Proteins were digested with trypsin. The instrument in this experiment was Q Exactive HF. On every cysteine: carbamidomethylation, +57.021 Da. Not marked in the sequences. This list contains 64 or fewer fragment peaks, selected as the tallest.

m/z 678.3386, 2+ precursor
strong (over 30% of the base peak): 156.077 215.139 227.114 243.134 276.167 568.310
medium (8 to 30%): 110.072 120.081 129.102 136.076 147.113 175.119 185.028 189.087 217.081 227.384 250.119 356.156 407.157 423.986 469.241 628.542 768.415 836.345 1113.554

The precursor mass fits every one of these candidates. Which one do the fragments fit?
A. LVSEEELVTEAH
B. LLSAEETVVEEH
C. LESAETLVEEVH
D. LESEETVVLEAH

LESEETVVLEAH, choice D. b and y ions that find a matching peak: 3 for A, 1 for B, 3 for C and 7 for D.

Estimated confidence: firm, 99%
Peak assignments:
Imm-H: 110.072
y1: 156.077
internal ES-CO: 189.087
a2: 215.139
internal ES: 217.081
y2: 227.114
b2: 243.134
y3: 356.156
y4: 469.241
y5: 568.310
y10: 1113.554